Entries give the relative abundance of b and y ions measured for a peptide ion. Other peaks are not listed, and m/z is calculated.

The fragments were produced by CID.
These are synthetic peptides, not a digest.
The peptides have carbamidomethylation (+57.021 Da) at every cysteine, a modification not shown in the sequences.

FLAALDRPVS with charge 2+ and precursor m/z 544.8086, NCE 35
261.160	34	b2+
287.153	2	y5++
302.171	11	y3+
332.197	24	b3+
403.234	24	b4+
414.732	9	y8++
442.753	12	b8++
458.272	11	y4+
471.274	5	y9++
492.287	93	b9++
516.318	42	b5+
573.299	67	y5+
631.345	8	b6+
686.383	51	y6+
757.420	38	y7+
787.446	23	b7+
828.457	100	y8+
884.499	3	b8+
941.541	2	y9+
983.567	6	b9+

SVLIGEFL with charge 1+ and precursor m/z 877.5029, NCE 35
279.170	3	y2+
300.192	16	b3+
408.213	3	y3+
413.276	20	b4+
465.234	4	y4+
470.297	31	b5+
578.318	42	y5+
599.340	47	b6+
691.403	60	y6+
746.408	100	b7+

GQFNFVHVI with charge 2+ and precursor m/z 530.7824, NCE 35
186.087	21	b2+
231.170	4	y2+
333.156	11	b3+
368.229	39	y3+
438.242	7	y7++
447.199	7	b4+
465.235	100	b8++
467.298	32	y4+
502.272	11	y8++
594.267	14	b5+
614.366	14	y5+
693.336	11	b6+
728.409	29	y6+
830.394	7	b7+
875.477	75	y7+
929.463	54	b8+

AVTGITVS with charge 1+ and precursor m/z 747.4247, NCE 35
329.182	2	b4+
442.266	24	b5+
543.314	30	b6+
577.319	11	y6+
642.382	100	b7+

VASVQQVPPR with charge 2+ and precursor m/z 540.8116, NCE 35
171.113	2	b2+
175.119	3	y1+
258.145	2	b3+
272.172	3	y2+
357.213	7	b4+
362.709	2	y6++
369.224	100	y3+
412.243	2	y7++
455.759	12	y8++
468.293	13	y4+
485.272	4	b5+
491.277	4	y9++
596.352	10	y5+
613.330	6	b6+
712.399	65	b7+
724.410	15	y6+
809.452	3	b8+
823.478	3	y7+
906.504	2	b9+
910.510	6	y8+

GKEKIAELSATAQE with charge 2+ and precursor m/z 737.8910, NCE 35
276.119	16	y2+
315.166	3	b3+
347.156	9	y3+
435.258	1	b8++
443.261	11	b4+
448.204	11	y4+
478.774	2	b9++
514.293	6	b10++
519.241	11	y5+
556.345	29	b5+
564.817	9	b11++
580.812	1	y11++
600.335	23	b12++
606.273	25	y6+
627.382	26	b6+
645.333	3	y12++
664.364	100	b13++
709.380	3	y13++
719.357	41	y7+
756.425	38	b7+
848.400	7	y8+
869.509	74	b8+
919.437	11	y9+
956.541	33	b9+
1027.578	50	b10+
1032.521	5	y10+
1128.626	43	b11+
1160.616	5	y11+
1199.663	90	b12+
1289.658	1	y12+
1327.722	2	b13+

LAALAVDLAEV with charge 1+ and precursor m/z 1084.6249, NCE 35
369.250	1	b4+
440.287	4	b5+
539.355	8	b6+
645.345	1	y6+
654.382	17	b7+
716.383	2	y7+
767.466	29	b8+
829.467	1	y8+
838.503	54	b9+
900.504	3	y9+
967.546	100	b10+